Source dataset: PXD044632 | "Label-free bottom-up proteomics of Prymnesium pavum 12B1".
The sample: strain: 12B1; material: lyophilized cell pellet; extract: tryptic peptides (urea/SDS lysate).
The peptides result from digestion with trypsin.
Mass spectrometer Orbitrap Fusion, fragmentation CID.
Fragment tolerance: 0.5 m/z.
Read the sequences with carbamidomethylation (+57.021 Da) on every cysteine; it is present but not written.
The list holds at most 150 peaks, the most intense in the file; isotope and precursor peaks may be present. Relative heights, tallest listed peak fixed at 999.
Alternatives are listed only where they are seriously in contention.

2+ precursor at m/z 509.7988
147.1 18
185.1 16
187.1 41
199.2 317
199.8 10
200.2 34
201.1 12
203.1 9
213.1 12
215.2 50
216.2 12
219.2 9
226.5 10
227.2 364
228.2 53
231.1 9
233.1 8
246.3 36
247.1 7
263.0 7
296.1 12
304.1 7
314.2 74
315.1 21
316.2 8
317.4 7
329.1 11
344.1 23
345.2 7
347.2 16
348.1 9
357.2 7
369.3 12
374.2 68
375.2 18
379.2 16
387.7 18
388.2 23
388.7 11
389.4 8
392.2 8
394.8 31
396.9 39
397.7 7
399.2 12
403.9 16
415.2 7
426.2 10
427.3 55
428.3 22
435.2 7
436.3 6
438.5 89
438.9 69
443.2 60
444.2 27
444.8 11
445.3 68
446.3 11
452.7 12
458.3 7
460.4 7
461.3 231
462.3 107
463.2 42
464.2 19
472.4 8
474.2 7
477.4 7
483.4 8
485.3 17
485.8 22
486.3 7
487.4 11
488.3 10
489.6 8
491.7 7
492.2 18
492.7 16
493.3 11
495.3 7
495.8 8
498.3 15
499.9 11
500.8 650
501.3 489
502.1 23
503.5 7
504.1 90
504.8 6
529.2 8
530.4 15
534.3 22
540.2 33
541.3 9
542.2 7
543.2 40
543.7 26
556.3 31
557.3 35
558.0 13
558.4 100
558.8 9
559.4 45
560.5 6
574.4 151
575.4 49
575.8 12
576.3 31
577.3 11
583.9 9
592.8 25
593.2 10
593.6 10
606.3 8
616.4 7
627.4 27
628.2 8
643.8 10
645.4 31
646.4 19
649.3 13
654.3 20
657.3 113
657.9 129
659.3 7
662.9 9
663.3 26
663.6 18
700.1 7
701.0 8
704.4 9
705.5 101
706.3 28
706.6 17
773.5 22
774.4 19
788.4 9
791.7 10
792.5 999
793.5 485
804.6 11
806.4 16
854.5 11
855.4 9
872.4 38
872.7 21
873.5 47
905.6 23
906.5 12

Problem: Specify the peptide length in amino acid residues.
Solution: It contains 9 residues.

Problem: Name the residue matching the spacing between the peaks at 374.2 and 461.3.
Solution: Spacing 87.1 -> serine (S), residue mass 87.0.

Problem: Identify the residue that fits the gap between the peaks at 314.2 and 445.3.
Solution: The peaks are 131.1 apart, matching methionine (M) with residue mass 131.0.

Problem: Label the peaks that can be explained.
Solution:
246.3  y2 +VK
374.2  y3 +Q
461.3  y4 +S
574.4  y5 +I
705.5  y6 +M
792.5  y7 +S
905.6  y8 +L
227.2  b2 +LL
314.2  b3 +S
445.3  b4 +M
558.4  b5 +I
645.4  b6 +S
773.5  b7 +Q
443.2  y4-H2O
557.3  y5-NH3
427.3  b4-H2O
540.2  b5-H2O
627.4  b6-H2O
199.2  a2
500.8  precursor-H2O^2
375.2  y3+i
428.3  b4-H2O+i
446.3  b4+i
541.3  b5-H2O+i
575.4  y5+i
628.2  b6-H2O+i
706.3  y6+i
793.5  y7+i
906.5  y8+i

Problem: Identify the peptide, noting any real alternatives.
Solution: LLSMISQVK
Probability: 0.99

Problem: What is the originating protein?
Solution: Farnesyl pyrophosphate synthase (AB1Y20_001521, A0AB34KC95), residues 362 to 370.